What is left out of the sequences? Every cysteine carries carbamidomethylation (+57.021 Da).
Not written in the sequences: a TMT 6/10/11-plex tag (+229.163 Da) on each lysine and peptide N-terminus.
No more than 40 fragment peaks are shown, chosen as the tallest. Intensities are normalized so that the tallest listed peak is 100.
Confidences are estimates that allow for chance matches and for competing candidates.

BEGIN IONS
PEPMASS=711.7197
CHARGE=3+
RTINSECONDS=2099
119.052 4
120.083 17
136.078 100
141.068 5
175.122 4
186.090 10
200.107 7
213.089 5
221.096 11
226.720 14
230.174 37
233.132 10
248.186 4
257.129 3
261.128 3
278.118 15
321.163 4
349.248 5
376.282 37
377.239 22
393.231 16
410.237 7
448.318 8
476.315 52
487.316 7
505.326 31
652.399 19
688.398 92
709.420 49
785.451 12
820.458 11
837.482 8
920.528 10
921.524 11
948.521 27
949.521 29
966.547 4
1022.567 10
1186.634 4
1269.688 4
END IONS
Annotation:
376.282 → y1
505.326 → y2
652.399 → y3
709.420 → y4
837.482 → y5
1022.567 → y8
476.315 → b2
688.398 → b4
785.451 → b5
948.521 → b6
487.316 → y2-H2O
820.458 → y5-NH3
410.237 → y5-H2O^2+
349.248 → a1
448.318 → a2
920.528 → a6
186.090 → QG internal
200.107 → AQ internal
213.089 → PD internal
221.096 → YG internal
233.132 → PY-CO internal
257.129 → GAQ internal
261.128 → PY internal
278.118 → YGG internal
120.083 → imm(F)
136.078 → imm(Y)
230.174 → cleaved tag
921.524 → a6 M+1
949.521 → b6 M+1
Plausible peptides:
#1 FVPDPYYGGAQGFEK (very strong)
Chemical formula: C96[13C]8H147N19[15N]2O27
Share of listed intensity explained: 89%
Bond coverage: 10 of 14
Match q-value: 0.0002
Neutral mass: 2132.137 Da
Stretches of unproven order: F1-V2, P3-D4, G8-A10

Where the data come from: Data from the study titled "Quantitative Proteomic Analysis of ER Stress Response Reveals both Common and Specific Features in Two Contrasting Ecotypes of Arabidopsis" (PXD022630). Taxon: Arabidopsis thaliana. Whole 9-day-old seedlings treated 12 h with 5 µg/mL tunicamycin or untreated; urea lysis, TCA precipitation, trypsin digestion, TMT labelling, high-pH reverse-phase fractionation, nanoLC-MS/MS on Q Exactive Plus. Sample conditions: material: whole seedlings. Peptides were generated by digestion with trypsin. Fragmentation type: HCD.